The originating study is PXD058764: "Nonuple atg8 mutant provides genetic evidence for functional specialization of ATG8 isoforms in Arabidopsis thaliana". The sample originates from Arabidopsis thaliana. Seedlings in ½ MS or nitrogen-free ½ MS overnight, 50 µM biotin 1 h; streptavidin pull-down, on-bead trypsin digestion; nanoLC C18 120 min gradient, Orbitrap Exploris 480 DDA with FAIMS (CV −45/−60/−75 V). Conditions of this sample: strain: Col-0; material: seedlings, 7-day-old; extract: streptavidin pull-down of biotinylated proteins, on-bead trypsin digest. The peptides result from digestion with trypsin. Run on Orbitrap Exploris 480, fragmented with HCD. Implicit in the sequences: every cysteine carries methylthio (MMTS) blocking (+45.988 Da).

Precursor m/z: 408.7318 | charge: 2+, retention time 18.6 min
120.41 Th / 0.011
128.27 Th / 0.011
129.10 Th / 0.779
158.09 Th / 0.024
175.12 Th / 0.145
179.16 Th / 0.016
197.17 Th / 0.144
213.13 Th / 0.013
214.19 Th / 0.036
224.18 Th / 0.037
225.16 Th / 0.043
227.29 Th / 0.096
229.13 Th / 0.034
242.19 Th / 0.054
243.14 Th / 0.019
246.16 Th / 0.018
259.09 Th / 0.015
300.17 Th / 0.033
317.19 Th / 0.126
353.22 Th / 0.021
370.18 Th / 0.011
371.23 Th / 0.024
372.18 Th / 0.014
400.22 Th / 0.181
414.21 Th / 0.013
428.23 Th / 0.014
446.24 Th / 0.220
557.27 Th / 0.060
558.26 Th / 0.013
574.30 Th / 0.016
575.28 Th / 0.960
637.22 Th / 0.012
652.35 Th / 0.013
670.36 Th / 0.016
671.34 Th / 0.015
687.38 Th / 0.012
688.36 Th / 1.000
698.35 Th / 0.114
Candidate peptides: {"KIEEAAR": "near certain"}
Molecular formula: C34H61N11O12; Monoisotopic mass: 815.4501 Da; Precursor mass error: -1.3 ppm; Backbone bonds with an ion: 6 of 6; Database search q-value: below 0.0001; Observed mass: 815.449 Da; Order not fixed by the main ion series: none
Peak identities: 158.09 y1-NH3 | 175.12 y1 | 214.19 a2 | 224.18 b2-H2O | 225.16 b2-NH3 | 229.13 y2-NH3 | 242.19 b2 | 243.14 int IE | 246.16 y2 | 259.09 int EE | 300.17 y3-NH3 | 317.19 y3 | 353.22 b3-H2O | 371.23 b3 | 372.18 int IEE | 400.22 p-NH3++ | 428.23 y4-H2O | 446.24 y4 | 557.27 y5-H2O | 575.28 y5 | 670.36 y6-H2O | 671.34 y6-NH3 | 688.36 y6